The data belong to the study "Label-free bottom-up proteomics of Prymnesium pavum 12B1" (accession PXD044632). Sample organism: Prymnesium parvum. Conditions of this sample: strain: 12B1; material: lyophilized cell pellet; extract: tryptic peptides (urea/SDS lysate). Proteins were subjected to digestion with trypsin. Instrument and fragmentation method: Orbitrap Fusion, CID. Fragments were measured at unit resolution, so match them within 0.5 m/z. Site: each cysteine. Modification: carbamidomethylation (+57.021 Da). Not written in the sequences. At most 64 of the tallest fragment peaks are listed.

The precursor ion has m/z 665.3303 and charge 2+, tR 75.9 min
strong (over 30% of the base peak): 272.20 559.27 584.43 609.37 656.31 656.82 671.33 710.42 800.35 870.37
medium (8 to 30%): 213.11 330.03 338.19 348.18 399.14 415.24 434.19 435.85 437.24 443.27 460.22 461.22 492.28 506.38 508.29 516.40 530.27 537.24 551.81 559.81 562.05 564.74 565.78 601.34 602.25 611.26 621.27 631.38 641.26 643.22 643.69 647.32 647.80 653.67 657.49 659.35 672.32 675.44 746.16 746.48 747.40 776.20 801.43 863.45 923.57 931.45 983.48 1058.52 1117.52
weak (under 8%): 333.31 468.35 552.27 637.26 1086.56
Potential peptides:
* LVWMESPTNPR - 99%
Mods: none; Formula: C59H92N16O17S; Share of listed intensity explained: 40%; Bond coverage: 6 of 10; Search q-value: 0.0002; Protein match: cysteine-S-conjugate beta-lyase (AB1Y20_003963, A0AB34J873); Protein's organism: Prymnesium parvum; Measured neutral mass: 1328.646 Da; Order not shown by the fragments: L1-V2, P7-N9, P10-R11
Peak labels: 272.20 y2; 584.43 y5; 671.33 y6; 800.35 y7; 931.45 y8; 1117.52 y9; 559.27 y9++; 213.11 b2; 399.14 b3; 530.27 b4; 659.35 b5; 746.48 b6; 1058.52 b9; 641.26 b5-H2O; 631.38 a5; 656.82 parent-H2O++; 672.32 y6 M+1; 747.40 b6 M+1; 801.43 y7 M+1